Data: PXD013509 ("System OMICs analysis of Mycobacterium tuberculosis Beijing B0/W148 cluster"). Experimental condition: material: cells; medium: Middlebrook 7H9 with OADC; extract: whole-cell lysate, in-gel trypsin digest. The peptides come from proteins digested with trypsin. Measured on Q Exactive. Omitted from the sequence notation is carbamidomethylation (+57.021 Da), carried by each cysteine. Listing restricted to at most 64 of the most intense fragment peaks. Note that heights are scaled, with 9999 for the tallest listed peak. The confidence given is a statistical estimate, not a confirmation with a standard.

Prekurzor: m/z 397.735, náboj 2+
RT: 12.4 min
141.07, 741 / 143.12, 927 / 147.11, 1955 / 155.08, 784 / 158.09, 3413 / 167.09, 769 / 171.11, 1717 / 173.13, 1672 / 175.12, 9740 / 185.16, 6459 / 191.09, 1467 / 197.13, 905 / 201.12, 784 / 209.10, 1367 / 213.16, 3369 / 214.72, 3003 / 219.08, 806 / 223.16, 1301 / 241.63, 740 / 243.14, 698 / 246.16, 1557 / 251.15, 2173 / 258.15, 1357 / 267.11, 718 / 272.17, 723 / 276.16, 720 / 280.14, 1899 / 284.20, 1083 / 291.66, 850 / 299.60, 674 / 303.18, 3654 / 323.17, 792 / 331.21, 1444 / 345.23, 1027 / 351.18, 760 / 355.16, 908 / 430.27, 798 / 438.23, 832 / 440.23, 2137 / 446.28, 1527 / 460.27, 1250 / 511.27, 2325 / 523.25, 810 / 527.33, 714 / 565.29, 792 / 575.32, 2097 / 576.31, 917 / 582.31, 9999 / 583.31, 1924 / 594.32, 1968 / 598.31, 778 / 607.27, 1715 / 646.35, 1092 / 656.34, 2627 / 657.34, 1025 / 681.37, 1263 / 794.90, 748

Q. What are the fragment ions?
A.
175.12 → y1 +R
303.18 → y3 +AG
440.23 → y4 +H
511.27 → y5 +A
582.31 → y6 +A
291.66 → y6^2
681.37 → y7 +V
213.16 → b2 +LV
284.20 → b3 +A
158.09 → y1-17
565.29 → y6-17
185.16 → a2
143.12 → internal VA-28
171.11 → internal VA
209.10 → internal AH
351.18 → internal AAHA

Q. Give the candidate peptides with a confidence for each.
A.
  LVAAHAGR [confident, 99%]
Probable second peptide in the scan: M(ox)AETVAR (2+), giving b2 219.08, y2 246.16, y3 345.23, y4 446.28, y5 575.32, y6 646.35